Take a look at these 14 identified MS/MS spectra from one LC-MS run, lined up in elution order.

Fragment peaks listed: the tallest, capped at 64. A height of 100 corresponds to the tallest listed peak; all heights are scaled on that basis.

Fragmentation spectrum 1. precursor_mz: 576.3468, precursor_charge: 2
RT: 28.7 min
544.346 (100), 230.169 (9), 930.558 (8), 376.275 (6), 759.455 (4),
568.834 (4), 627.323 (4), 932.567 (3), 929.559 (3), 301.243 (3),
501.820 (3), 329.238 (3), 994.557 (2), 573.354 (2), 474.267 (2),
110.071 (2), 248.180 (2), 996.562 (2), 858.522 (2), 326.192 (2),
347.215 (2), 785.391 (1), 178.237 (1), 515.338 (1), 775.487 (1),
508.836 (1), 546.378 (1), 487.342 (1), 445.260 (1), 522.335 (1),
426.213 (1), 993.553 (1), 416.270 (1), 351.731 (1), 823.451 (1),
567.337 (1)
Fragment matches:
376.275: y1
823.451: y6
329.238: b1
416.270: b2
515.338: b3
573.354: y4-CH4SO
759.455: y6-CH4SO
301.243: a1
487.342: a3
544.346: precursor-CH4SO++
567.337: precursor-H2O++
230.169: intact tag
What it could be:
1) [TMT6plex]-VSVGGM[Oxidation]K[TMT6plex], probability 0.90
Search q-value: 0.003
Source protein: Complement factor B (CFB, A0ABI7YSR0)
Location: 539-545

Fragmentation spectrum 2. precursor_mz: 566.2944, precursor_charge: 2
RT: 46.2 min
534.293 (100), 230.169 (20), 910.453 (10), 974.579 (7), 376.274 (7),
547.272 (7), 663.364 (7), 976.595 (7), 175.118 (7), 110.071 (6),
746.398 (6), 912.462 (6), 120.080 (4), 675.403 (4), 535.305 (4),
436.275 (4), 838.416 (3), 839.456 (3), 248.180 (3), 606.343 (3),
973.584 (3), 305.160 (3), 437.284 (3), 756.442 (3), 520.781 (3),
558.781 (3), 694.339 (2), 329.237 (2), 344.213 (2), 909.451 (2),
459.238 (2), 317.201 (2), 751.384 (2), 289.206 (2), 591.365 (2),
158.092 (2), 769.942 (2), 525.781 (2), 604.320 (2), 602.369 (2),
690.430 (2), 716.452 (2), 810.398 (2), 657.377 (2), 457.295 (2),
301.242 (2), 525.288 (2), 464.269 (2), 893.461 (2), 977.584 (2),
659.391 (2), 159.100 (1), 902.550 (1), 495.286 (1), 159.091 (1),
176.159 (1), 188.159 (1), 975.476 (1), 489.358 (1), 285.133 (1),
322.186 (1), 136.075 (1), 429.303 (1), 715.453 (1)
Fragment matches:
175.118: y1
322.186: y2
317.201: b1
464.269: b2
535.305: b3
606.343: b4
663.364: b5
810.398: b6
158.092: y1-NH3
305.160: y2-NH3
604.320: y6-CH4SO
751.384: y7-CH4SO
746.398: b6-CH4SO
289.206: a1
436.275: a2
534.293: precursor-CH4SO++
120.080: F immonium
230.169: intact tag
What it could be:
1) [TMT6plex]-SFAAGM[Oxidation]FR, probability 0.90
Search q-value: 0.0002
Source protein: Very long-chain specific acyl-CoA dehydrogenase, mitochondrial (ACADVL, A0ABI7XNW4)
Location: 72-79

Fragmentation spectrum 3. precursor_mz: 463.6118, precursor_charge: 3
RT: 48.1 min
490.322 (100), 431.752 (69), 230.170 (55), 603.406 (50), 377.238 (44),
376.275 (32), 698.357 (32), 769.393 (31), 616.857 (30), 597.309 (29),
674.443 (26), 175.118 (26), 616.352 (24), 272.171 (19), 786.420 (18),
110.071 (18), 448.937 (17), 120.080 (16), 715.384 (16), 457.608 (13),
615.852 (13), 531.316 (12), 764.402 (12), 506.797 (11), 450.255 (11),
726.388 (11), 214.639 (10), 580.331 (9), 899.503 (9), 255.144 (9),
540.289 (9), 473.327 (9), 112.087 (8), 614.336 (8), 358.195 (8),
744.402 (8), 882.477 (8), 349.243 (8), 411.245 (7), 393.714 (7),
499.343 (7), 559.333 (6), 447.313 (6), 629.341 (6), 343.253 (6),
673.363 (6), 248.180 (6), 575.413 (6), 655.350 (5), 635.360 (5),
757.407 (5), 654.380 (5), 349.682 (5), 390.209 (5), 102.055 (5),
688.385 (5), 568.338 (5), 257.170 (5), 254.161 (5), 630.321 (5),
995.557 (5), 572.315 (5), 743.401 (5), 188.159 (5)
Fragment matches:
175.118: y1
272.171: y2
214.639: y3++
614.336: y5
715.384: y6
358.195: y6++
786.420: y7
393.714: y7++
899.503: y8
450.255: y8++
506.797: y9++
377.238: b1
490.322: b2
603.406: b3
674.443: b4
559.333: b8++
254.161: y2-H2O
255.144: y2-NH3
411.245: y3-NH3
540.289: y4-NH3
597.309: y5-NH3
698.357: y6-NH3
349.682: y6-NH3++
769.393: y7-NH3
882.477: y8-NH3
995.557: y9-NH3
349.243: a1
575.413: a3
457.608: precursor-H2O+++
102.055: E immonium
112.087: R-NH3 immonium
120.080: F immonium
230.170: intact tag
What it could be:
1) [TMT6plex]-FLIATGERPR, probability 0.99
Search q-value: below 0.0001
Source protein: Thioredoxin reductase 1, cytoplasmic (TXNRD1, A0ABI7XWG7)
Location: 322-331

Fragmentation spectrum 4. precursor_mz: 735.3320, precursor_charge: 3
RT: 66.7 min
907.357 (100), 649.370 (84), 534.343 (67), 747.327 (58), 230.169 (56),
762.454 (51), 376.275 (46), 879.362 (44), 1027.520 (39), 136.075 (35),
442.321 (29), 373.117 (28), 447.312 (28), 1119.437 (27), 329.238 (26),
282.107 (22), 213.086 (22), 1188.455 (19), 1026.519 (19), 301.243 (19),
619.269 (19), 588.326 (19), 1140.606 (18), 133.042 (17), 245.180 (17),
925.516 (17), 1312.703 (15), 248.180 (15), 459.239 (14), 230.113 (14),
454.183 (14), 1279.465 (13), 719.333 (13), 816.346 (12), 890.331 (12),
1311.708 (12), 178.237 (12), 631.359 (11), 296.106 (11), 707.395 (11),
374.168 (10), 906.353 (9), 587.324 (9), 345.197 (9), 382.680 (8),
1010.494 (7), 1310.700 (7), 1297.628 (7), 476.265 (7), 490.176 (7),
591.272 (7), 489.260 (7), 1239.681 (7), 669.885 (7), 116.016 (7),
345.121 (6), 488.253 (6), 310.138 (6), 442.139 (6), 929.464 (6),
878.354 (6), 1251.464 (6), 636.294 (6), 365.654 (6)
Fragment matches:
376.275: y1
447.312: y2
534.343: y3
649.370: y4
762.454: y5
925.516: y6
1297.628: y9
345.197: b1
459.239: b2
619.269: b3
747.327: b4
907.357: b5
1119.437: b7
1279.465: b8
631.359: y4-H2O
890.331: b5-NH3
591.272: a3
719.333: a4
879.362: a5
1251.464: a8
213.086: int(PD)
373.117: int(C[Carbamidomethyl]PD)
133.042: C(cam) immonium
136.075: Y immonium
230.169: intact tag
What it could be:
1) [TMT6plex]-DNC[Carbamidomethyl]QC[Carbamidomethyl]PDC[Carbamidomethyl]YLDSAK[TMT6plex], probability 0.99
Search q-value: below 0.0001
Source protein: gamma-butyrobetaine dioxygenase (BBOX1, A0ABI7XT10)
Location: 36-49

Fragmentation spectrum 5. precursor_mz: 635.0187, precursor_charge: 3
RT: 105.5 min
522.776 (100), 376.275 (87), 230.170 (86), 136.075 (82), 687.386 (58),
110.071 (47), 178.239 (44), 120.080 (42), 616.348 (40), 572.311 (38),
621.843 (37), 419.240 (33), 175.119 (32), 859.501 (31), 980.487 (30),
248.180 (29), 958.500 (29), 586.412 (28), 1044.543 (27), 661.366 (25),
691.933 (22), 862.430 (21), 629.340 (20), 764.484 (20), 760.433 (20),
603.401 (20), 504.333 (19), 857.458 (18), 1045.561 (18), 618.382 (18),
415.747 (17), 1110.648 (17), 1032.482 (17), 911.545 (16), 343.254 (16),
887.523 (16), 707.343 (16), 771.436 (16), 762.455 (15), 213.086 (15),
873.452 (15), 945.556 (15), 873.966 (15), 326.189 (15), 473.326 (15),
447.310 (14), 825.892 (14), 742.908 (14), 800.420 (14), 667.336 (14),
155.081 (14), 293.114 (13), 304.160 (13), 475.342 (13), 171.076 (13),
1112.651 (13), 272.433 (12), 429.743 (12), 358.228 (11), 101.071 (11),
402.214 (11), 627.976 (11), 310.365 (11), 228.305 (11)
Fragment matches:
175.119: y1
419.240: y3
661.366: y5
760.433: y6
859.501: y7
1045.561: y9
429.743: b5++
1044.543: b7
522.776: b7++
572.311: b8++
621.843: b9++
742.908: b11++
402.214: y3-NH3
629.340: precursor-NH3+++
101.071: Q immonium
120.080: F immonium
230.170: intact tag
What it could be:
1) [TMT6plex]-RLC[Carbamidomethyl]AQADVVLEPFR, probability 0.90
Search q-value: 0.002
Source protein: Alpha-methylacyl-CoA racemase (SLC45A2, A0ABI7Y157)
Location: 68-81

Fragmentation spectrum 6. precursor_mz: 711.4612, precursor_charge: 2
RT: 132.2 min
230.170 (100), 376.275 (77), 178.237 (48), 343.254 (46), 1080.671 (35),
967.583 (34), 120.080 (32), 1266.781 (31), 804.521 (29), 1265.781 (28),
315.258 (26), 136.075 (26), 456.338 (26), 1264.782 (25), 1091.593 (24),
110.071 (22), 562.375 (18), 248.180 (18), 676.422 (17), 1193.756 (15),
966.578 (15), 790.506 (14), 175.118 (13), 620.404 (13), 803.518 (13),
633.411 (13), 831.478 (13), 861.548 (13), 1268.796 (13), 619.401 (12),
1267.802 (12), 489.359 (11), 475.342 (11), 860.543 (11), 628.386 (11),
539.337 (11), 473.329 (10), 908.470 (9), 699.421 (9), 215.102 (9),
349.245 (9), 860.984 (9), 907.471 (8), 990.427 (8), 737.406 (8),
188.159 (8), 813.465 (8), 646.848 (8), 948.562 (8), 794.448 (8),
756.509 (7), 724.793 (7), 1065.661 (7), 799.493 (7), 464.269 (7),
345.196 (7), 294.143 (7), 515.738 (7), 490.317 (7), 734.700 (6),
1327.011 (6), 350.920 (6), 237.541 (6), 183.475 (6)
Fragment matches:
376.275: y1
475.342: y2
562.375: y3
633.411: y4
803.518: y6
966.578: y7
343.254: b1
456.338: b2
619.401: b3
676.422: b4
860.543: b6
948.562: y7-H2O
315.258: a1
136.075: Y immonium
230.170: intact tag
What it could be:
1) [TMT6plex]-LLYGLASVK[TMT6plex], probability 0.99
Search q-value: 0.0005
Source protein: Aminopeptidase (ENPEP, A0ABI7YXB6)
Location: 814-822

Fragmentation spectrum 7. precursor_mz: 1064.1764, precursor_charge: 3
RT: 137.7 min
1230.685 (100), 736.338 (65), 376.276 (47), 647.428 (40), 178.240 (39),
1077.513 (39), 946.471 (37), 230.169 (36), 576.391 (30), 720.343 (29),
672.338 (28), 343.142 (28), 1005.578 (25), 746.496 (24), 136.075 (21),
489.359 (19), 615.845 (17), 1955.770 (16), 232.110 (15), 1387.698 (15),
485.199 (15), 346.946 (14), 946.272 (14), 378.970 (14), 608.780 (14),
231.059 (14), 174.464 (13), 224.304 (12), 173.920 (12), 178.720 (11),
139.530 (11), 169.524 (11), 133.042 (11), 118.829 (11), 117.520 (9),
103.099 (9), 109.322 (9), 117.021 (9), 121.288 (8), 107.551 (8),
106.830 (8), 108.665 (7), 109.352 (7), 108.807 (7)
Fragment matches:
376.276: y1
489.359: y2
576.391: y3
647.428: y4
746.496: y5
1005.578: y8
1230.685: y11
615.845: y11++
736.338: b4
946.471: b6
1077.513: b7
672.338: b4-CH4SO
485.199: int(PGAGSD)
133.042: C(cam) immonium
136.075: Y immonium
230.169: intact tag
What it could be:
1) [TMT6plex]-M[Oxidation]TEEPLMC[Carbamidomethyl]AYC[Carbamidomethyl]VTEPGAGSDVASIK[TMT6plex], probability 0.90
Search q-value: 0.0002
Source protein: Medium-chain specific acyl-CoA dehydrogenase, mitochondrial (ALDH1A3, A0ABI7Y1A1)
Location: 209-233

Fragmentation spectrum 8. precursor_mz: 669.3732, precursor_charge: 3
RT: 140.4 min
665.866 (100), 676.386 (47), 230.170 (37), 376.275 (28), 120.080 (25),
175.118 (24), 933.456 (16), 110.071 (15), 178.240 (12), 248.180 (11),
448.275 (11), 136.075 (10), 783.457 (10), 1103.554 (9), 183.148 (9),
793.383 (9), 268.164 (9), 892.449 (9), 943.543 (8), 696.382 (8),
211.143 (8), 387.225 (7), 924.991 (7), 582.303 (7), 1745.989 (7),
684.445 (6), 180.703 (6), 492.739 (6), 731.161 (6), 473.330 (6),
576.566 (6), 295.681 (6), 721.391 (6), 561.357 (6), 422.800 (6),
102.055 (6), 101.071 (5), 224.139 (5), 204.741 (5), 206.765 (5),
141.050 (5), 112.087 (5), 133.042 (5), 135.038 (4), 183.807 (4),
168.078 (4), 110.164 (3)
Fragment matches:
175.118: y1
582.303: y4
665.866: y11++
448.275: b2
561.357: b3
676.386: b4
943.543: b7
933.456: y7-NH3
1103.554: y9-NH3
183.148: int(PL-CO)
211.143: int(PL)
268.164: int(PLG)
112.087: R-NH3 immonium
120.080: F immonium
136.075: Y immonium
230.170: intact tag
What it could be:
1) [TMT6plex]-AFIDPLGLPDRPFYR, probability 0.90
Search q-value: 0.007
Source protein: Folate hydrolase 1 (FOLH1, A0ABI7Y0K5)
Location: 675-689

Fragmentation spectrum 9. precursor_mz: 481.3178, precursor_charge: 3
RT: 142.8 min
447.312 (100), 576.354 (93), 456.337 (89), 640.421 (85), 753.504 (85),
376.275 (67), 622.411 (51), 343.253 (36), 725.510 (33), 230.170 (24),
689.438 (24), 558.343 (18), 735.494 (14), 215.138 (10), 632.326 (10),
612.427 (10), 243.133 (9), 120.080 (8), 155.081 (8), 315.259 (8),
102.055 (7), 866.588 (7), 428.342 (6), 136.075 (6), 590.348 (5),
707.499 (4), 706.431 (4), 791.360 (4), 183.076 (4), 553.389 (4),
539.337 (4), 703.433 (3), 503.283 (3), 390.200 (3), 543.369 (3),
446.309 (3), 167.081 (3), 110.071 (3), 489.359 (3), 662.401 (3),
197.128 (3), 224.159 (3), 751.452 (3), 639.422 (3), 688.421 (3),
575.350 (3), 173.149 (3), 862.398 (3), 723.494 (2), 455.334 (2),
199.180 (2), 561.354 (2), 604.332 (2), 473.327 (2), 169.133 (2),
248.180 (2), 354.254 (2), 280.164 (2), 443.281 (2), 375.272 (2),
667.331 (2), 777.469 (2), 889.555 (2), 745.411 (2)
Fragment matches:
376.275: y1
447.312: y2
224.159: y2++
576.354: y3
689.438: y4
889.555: y6
343.253: b1
456.337: b2
553.389: b3
640.421: b4
753.504: b5
866.588: b6
558.343: y3-H2O
280.164: y3-NH3++
622.411: b4-H2O
735.494: b5-H2O
315.259: a1
428.342: a2
612.427: a4
725.510: a5
215.138: int(LE-CO)
243.133: int(LE)
102.055: E immonium
230.170: intact tag
What it could be:
1) [TMT6plex]-LIPSLLEAK[TMT6plex], probability 0.99
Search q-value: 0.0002
Source protein: Glycine N-acyltransferase-like protein (GLYAT, A0ABI7YFY7)
Location: 142-150

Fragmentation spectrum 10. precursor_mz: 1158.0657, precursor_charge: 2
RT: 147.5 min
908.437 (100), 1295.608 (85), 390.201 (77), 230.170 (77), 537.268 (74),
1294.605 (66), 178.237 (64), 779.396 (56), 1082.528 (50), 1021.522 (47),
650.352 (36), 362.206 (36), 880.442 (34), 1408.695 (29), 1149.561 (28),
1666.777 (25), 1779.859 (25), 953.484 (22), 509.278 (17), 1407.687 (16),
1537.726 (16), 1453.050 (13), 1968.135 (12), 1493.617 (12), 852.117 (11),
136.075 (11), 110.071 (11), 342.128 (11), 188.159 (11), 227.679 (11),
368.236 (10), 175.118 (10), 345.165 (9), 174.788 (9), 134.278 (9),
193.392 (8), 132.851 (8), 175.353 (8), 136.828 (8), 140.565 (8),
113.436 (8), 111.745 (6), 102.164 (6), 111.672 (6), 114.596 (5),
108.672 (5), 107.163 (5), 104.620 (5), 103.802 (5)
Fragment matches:
175.118: y1
953.484: y8
1082.528: y9
1294.605: y11
1407.687: y12
390.201: b1
537.268: b2
650.352: b3
779.396: b4
908.437: b5
1021.522: b6
362.206: a1
509.278: a2
880.442: a5
1149.561: precursor-NH3++
342.128: int(PDE)
136.075: Y immonium
230.170: intact tag
1295.608: y11 M+1
What it could be:
1) [TMT6plex]-C[Carbamidomethyl]FIEEIPDETMVIGNYR, probability 0.99
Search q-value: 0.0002

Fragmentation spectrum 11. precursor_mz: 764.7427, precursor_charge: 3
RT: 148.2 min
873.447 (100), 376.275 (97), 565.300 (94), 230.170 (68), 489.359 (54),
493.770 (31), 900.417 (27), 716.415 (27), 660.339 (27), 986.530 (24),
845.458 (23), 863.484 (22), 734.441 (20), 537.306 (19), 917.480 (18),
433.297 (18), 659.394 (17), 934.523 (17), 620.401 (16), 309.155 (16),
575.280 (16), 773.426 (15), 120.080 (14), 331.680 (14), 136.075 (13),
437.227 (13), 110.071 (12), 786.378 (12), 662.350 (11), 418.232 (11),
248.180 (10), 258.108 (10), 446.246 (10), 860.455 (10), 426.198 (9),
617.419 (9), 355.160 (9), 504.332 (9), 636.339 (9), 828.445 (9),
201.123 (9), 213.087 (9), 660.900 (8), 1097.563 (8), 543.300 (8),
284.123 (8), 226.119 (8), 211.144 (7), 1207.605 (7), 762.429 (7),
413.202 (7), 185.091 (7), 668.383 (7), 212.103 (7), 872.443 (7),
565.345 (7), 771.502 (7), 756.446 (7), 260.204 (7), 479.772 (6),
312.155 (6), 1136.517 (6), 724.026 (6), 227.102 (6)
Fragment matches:
376.275: y1
489.359: y2
620.401: y3
734.441: y4
863.484: y5
934.523: y6
418.232: b2
565.300: b3
662.350: b4
873.447: b6
986.530: b7
537.306: a3
845.458: a6
212.103: int(PN)
309.155: int(PPN)
120.080: F immonium
230.170: intact tag
What it could be:
1) [TMT6plex]-MGFPPNIVDSAAENMIK[TMT6plex], probability 0.99
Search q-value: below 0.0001
Source protein: Succinate--CoA ligase [ADP-forming] subunit beta, mitochondrial (SUCLA2, A0ABI7ZC75)
Location: 230-246

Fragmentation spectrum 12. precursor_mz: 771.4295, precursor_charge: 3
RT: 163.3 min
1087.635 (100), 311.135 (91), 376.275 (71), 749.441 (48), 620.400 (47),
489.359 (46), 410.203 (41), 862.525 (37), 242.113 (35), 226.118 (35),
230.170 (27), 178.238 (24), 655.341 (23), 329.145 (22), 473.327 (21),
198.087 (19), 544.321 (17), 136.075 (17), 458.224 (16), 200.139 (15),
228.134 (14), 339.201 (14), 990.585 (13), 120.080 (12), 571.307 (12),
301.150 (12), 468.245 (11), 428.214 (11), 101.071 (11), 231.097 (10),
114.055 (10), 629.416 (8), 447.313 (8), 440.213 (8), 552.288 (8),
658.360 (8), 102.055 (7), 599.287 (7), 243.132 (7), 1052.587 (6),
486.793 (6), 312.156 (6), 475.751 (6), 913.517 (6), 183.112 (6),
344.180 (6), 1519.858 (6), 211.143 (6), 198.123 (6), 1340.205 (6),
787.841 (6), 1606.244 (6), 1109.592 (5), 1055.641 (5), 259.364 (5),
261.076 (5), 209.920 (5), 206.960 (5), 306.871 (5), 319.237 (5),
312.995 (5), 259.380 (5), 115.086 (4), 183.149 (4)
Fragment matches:
376.275: y1
489.359: y2
620.400: y3
749.441: y4
862.525: y5
990.585: y6
1087.635: y7
544.321: y7++
114.055: b1
242.113: b2
329.145: b3
428.214: b4
655.341: b6
486.793: y6-H2O++
311.135: b3-H2O
410.203: b4-H2O
301.150: a3
183.149: int(LP-CO)
198.123: int(PQ-CO)
200.139: int(NI-CO)
211.143: int(LP)
226.118: int(PQ)
228.134: int(NI)
231.097: int(TE)
243.132: int(EL)
339.201: int(LPQ)
344.180: int(ITE)
458.224: int(NITE)
468.245: int(PQLE)
599.287: int(PQLEM)
101.071: Q immonium
102.055: E immonium
230.170: intact tag
What it could be:
1) [Acetyl]-AQSVNITELNLPQLEMLK[TMT6plex], probability 0.99
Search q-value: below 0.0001
Source protein: Prefoldin subunit 5 (PFDN5, A0ABI7ZA29)
Location: 2-19

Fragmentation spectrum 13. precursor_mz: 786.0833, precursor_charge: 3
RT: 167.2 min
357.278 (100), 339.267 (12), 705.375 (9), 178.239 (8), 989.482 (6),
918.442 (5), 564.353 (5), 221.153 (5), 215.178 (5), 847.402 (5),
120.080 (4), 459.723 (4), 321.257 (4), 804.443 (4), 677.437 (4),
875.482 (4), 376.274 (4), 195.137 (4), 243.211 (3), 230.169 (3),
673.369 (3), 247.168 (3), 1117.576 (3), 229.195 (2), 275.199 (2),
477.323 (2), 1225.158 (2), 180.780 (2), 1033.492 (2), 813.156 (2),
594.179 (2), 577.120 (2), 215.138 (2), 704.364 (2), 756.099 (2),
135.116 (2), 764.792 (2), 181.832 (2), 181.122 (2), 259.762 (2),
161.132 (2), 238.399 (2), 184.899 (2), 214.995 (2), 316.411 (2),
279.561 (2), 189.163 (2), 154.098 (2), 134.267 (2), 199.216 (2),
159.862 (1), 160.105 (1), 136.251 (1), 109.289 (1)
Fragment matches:
376.274: y1
477.323: y2
564.353: y3
677.437: y4
847.402: b5
918.442: b6
989.482: b7
120.080: F immonium
230.169: intact tag
What it could be:
1) [TMT6plex]-EDMLEAAFTLAEEISTK[TMT6plex], probability 0.90
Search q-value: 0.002
Source protein: Enoyl-CoA hydratase 1 (ECH1, A0ABI8AAK7)
Location: 243-259

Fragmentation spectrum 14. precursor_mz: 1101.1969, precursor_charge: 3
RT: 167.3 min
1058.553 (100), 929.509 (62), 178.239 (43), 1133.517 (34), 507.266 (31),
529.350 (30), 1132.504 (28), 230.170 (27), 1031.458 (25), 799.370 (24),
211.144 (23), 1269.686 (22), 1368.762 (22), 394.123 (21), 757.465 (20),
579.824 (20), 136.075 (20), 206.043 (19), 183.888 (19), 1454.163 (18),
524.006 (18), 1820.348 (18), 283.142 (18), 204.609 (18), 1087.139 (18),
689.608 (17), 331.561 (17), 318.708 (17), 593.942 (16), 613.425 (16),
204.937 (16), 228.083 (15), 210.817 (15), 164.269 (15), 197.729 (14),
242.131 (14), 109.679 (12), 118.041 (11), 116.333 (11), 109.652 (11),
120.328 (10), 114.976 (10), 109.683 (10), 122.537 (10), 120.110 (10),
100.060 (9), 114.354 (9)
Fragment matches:
507.266: y4
799.370: y6
1031.458: y8
1132.504: y9
529.350: b3
757.465: b5
929.509: b7
1058.553: b8
394.123: int(YDD)
136.075: Y immonium
230.170: intact tag
1133.517: y9 M+1
What it could be:
1) [TMT6plex]-SVLLDGDEPLVYFYDDVTTMYEGFQR, probability 0.90
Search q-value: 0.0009
Source protein: Long-chain-fatty-acid--CoA ligase (ACSL1, A0ABI7X0R7)
Location: 73-98

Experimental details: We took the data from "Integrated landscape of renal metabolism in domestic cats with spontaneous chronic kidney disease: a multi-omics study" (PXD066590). The sample analysed here came from Felis catus. Recorded for this sample: material: kidney cortex. The proteins underwent trypsin digestion. Instrument | Orbitrap Fusion Lumos.